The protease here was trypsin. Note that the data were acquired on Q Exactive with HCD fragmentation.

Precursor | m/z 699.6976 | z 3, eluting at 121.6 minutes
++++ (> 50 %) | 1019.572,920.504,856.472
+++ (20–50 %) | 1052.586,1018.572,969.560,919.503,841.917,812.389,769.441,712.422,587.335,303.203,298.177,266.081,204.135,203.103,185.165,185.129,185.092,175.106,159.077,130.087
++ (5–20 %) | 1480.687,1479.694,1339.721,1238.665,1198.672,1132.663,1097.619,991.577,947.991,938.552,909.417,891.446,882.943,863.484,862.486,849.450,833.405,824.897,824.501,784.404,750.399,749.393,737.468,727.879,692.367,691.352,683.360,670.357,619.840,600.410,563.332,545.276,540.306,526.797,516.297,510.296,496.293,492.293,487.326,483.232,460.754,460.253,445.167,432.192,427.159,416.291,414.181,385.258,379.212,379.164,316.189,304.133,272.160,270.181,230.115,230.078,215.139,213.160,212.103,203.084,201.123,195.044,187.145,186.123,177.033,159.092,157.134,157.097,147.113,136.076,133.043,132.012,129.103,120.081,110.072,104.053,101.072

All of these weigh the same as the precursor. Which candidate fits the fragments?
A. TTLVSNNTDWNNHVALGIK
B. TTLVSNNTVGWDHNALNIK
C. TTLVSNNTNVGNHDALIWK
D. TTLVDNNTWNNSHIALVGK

The answer is D.

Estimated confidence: 99%
Annotated peaks: 110.072 is imm H, 129.103 is y1-H2O, 130.087 is y1-NH3, 147.113 is y1, 159.092 is imm W, 175.106 is a2, 185.092 is b2-H2O, 186.123 is y2-H2O, 203.103 is b2, 204.135 is y2, 270.181 is internal-LVG, 298.177 is b3-H2O, 303.203 is y3, 316.189 is b3, 416.291 is y4, 445.167 is internal-DNNT, 487.326 is y5, 526.797 is y10++, 600.410 is y6, 619.840 is y11++, 670.357 is y12++, 737.468 is y7, 784.404 is y14++, 824.501 is y8, 833.405 is y15-NH3++, 841.917 is y15++, 882.943 is y16-NH3++, 891.446 is y16++, 938.552 is y9, 947.991 is y17++, 1052.586 is y10, 1238.665 is y11, 1339.721 is y12